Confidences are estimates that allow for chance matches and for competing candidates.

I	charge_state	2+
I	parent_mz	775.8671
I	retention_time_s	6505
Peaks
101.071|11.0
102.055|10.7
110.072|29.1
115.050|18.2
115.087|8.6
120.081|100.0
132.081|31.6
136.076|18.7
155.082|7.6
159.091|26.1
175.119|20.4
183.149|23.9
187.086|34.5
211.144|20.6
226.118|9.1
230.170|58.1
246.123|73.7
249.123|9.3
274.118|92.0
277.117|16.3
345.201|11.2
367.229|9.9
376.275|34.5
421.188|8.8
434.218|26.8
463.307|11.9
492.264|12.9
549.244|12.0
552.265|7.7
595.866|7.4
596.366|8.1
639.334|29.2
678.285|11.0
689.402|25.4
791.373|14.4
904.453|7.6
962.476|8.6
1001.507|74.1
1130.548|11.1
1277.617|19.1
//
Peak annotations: 175.119 [y1]; 434.218 [y3]; 549.244 [y4]; 678.285 [y5]; 791.373 [y6]; 904.453 [y7]; 1001.507 [y8]; 1130.548 [y9]; 1277.617 [y10]; 274.118 [b2]; 421.188 [b3]; 246.123 [a2]; 183.149 [internal-PL-CO]; 211.144 [internal-PL]; 249.123 [internal-FE-CO]; 277.117 [internal-FE]; 101.071 [immonium Q]; 102.055 [immonium E]; 120.081 [immonium F]; 159.091 [immonium W]
Hits:
1. SWFEPLLEDMQR | almost certain, 99%
Modifications: none | Theoretical neutral mass: 1549.7235 Da | Precursor error: -2.5 ppm | Share of listed intensity explained: 61% | Cleavages seen: 9 of 11 | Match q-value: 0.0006 | Precursor neutral mass: 1549.720 Da

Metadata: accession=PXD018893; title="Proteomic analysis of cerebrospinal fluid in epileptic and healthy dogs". The sample was obtained from Canis lupus familiaris. Sample details: material: cerebrospinal fluid. Peptides were generated by digestion with trypsin. The mass spectrometer used for acquisition was Q Exactive Plus.